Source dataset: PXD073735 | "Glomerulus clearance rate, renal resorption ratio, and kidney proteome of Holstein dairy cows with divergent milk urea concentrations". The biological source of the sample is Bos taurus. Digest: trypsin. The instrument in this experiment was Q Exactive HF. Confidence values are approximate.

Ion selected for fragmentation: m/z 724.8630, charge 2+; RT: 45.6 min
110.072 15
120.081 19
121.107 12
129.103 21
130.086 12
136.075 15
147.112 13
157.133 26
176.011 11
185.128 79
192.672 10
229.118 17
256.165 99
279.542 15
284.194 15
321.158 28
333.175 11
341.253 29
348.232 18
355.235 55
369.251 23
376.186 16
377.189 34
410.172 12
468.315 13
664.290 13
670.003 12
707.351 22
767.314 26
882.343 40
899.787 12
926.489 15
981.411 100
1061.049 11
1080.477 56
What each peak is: 147.112 (y1), 321.158 (y2), 767.314 (y7), 882.343 (y8), 981.411 (y9), 1080.477 (y10), 185.128 (b2), 256.165 (b3), 369.251 (b4), 468.315 (b5), 129.103 (y1-H2O), 130.086 (y1-NH3), 157.133 (a2), 341.253 (a4), 284.194 (int ALV), 355.235 (int AALV)
Ranking:
1. IAALVVDNGSGMC(+71.04)K - 99%
Mods: propionamide on C13
Molecular formula: C60H105N17O20S2
Calculated monoisotopic mass: 1447.7163 Da
Mass error: -3.4 ppm
Matched intensity: 69%
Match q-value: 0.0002
Source protein: Actin, cytoplasmic 1 (ACTB, P60712)
Protein positions: 5-18
Neutral mass: 1447.711 Da